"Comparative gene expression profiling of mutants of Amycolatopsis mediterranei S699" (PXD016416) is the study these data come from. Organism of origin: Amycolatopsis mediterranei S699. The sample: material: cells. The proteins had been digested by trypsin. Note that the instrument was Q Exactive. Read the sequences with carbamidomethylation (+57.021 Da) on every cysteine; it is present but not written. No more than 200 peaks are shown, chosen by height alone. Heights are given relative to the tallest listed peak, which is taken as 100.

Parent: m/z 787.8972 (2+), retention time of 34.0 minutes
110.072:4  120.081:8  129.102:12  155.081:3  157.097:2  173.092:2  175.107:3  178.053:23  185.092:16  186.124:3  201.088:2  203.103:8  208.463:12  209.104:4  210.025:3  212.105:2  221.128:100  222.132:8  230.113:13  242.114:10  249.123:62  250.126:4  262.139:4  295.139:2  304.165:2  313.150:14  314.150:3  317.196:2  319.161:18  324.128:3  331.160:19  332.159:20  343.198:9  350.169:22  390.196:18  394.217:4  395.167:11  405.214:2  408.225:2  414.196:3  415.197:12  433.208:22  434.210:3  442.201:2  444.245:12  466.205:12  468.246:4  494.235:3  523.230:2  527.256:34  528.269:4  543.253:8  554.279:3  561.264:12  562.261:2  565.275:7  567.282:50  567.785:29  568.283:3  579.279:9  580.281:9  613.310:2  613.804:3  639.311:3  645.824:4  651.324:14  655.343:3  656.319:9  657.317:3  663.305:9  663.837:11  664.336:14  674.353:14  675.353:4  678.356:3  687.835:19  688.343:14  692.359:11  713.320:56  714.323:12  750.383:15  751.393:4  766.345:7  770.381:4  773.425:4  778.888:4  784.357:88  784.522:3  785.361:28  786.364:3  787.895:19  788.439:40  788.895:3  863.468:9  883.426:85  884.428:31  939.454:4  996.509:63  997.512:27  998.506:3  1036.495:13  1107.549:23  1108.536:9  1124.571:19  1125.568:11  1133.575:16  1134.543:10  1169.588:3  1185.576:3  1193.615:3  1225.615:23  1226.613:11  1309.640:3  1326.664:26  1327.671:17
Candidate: TFTTQLVAGEHAGKD - 99%
Elemental formula: C68H107N19O24 | Intensity explained: 71% | Cleavages seen: 11 of 14 | Source protein: Trigger factor (tig, A0A9R0UC52) | Position in protein: 213-227 | Taxon: Amycolatopsis mediterranei | Precursor neutral mass: 1573.780 Da | Order not shown by the fragments: T1-F2, G9-E10, K14-D15
Identified fragments: 262.139: y_2, 319.161: y_3, 390.196: y_4, 527.256: y_5, 713.320: y_7, 784.357: y_8, 883.426: y_9, 996.509: y_10, 1124.571: y_11, 1225.615: y_12, 613.310: y_12^2+, 1326.664: y_13, 663.837: y_13^2+, 249.123: b_2, 350.169: b_3, 579.279: b_5, 692.359: b_6, 1185.576: b_11, 766.345: y_8-H2O, 1107.549: y_11-NH3, 554.279: y_11-NH3^2+, 1309.640: y_13-NH3, 332.159: b_3-H2O, 433.208: b_4-H2O, 561.264: b_5-H2O, 674.353: b_6-H2O, 773.425: b_7-H2O, 221.128: a_2, 778.888: p-H2O^2+, 787.895: p^2+, 175.107: int(TT-CO), 185.092: int(TT-H2O), 186.124: int(GK), 203.103: int(TT), 209.104: int(HA), 230.113: int(TQ), 313.150: int(TTQ-H2O), 324.128: int(GEH), 331.160: int(TTQ), 343.198: int(TQL), 394.217: int(HAGK), 395.167: int(AGEH), 444.245: int(TTQL), 110.072: imm. H, 120.081: imm. F, 222.132: a_2 13C, 250.126: b_2 13C, 314.150: int(TTQ-H2O) 13C, 434.210: b_4-H2O 13C, 664.336: y_13^2+ 13C, 675.353: b_6-H2O 13C, 714.323: y_7 13C, 785.361: y_8 13C, 786.364: y_8 13C2, 884.428: y_9 13C, 997.512: y_10 13C, 998.506: y_10 13C2, 1125.568: y_11 13C, 1226.613: y_12 13C, 1327.671: y_13 13C